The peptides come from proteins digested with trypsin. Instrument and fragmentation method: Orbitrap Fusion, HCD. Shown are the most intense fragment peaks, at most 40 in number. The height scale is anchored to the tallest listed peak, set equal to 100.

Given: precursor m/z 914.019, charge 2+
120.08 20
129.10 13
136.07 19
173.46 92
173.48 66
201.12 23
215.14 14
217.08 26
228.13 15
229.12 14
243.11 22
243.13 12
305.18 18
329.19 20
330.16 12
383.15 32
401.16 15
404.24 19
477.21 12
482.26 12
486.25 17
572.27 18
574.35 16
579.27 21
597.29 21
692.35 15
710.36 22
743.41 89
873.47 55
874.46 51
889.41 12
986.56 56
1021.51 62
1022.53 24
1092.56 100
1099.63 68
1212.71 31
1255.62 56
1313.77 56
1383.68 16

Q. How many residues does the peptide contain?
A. Its length is 18 residues.

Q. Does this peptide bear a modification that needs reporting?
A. No reportable modification.

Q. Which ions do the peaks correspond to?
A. 305.18 is y3 +TGK | 404.24 is y4 +V | 574.35 is y6 +GI | 873.47 is y9 +NNA | 986.56 is y10 +I | 1099.63 is y11 +L | 1212.71 is y12 +I | 1313.77 is y13 +T | 229.12 is b2 +EV | 401.16 is b4 +GD | 129.10 is y1-H2O | 383.15 is b4-H2O | 597.29 is b6-H2O | 710.36 is b7-H2O | 201.12 is a2 | 243.11 is int. NAG | 330.16 is int. DIT

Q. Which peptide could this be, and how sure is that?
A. EVGDITILINNAGIVTGK
Posterior probability: 0.99

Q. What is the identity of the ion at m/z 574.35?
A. The signal at m/z 574.35 corresponds to y6, namely the last 6 residues (GIVTGK), charge 1+.

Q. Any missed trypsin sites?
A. No missed cleavages.